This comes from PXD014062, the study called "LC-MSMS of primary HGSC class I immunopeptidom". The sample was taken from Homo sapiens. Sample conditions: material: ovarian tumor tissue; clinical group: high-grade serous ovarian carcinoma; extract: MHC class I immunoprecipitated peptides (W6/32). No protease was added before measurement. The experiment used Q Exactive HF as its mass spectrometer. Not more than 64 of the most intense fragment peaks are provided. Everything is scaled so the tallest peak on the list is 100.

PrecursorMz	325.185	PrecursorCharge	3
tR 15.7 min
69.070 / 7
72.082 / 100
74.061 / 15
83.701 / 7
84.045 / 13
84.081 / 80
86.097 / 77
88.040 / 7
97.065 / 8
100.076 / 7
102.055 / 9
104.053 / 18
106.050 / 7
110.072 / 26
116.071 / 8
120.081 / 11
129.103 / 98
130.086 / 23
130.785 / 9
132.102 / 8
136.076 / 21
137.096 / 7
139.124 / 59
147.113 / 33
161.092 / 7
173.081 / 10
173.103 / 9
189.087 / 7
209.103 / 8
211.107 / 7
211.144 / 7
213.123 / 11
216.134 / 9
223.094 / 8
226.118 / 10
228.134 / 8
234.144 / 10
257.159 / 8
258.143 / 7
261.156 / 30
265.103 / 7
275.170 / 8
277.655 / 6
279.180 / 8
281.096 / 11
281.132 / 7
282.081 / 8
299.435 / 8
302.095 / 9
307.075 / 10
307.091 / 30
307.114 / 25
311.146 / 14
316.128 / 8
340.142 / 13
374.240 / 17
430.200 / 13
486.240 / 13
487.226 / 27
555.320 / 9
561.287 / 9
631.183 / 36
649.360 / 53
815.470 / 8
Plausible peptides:
* SASRPTLNK [0.99]
PTMs: none | Chemical formula: C40H72N14O14 | Backbone bonds with an ion: 4 of 8 | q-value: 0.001 | Neutral mass: 972.533 Da
Fragment matches: 129.103 is y(1)-H2O | 84.081 is K-NH3 immonium | 86.097 is L/I immonium | 147.113 is y(1) | 261.156 is y(2) | 130.086 is y(1)-NH3 | 374.240 is y(3) | 74.061 is y(1)++ | 815.470 is y(7)